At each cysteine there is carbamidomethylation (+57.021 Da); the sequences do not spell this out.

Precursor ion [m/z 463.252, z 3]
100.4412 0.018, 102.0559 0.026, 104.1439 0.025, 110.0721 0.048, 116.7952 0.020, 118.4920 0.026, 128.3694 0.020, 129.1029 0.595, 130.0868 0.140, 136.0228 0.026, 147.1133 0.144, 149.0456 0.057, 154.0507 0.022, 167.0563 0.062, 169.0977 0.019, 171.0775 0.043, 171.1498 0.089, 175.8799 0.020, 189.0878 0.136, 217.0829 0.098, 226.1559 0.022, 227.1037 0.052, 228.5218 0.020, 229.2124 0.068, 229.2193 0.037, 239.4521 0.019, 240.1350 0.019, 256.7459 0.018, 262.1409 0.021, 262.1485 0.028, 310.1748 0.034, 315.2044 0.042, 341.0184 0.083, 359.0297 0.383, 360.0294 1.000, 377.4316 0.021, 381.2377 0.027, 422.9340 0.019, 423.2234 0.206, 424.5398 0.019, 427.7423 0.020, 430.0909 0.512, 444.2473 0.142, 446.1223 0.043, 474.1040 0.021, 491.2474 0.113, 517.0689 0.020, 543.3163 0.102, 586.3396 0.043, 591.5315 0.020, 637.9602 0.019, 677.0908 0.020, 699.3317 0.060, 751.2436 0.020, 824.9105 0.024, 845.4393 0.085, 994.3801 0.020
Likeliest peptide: SEKVVPEKGTADK
Confidence: 0.99
Modified residues: none
Chemical formula: C59H102N16O22
Calculated mass: 1386.7355 Da
Protein's organism: Mus musculus
Order not fixed by the main ion series: S1-E2, K3-V4, P6-E7, G9-A11
Assignments: 102.0559 E immonium, 129.1029 y1-H2O+, 130.0868 y1-NH3+, 147.1133 y1+, 189.0878 a2+, 217.0829 b2+, 262.1409 y2+, 310.1748 y6++, 423.2234 y8++, 444.2473 b4+, 491.2474 y5+, 543.3163 b5+, 586.3396 y11++, 845.4393 y8+

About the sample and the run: The analysed material came from Mus musculus. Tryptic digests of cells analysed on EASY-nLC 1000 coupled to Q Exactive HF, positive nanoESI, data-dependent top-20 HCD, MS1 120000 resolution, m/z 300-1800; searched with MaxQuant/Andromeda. Cleavage enzyme: trypsin. The experiment used Q Exactive HF as its mass spectrometer. Fragments with a clear isotope pattern were recalculated as singly charged ions.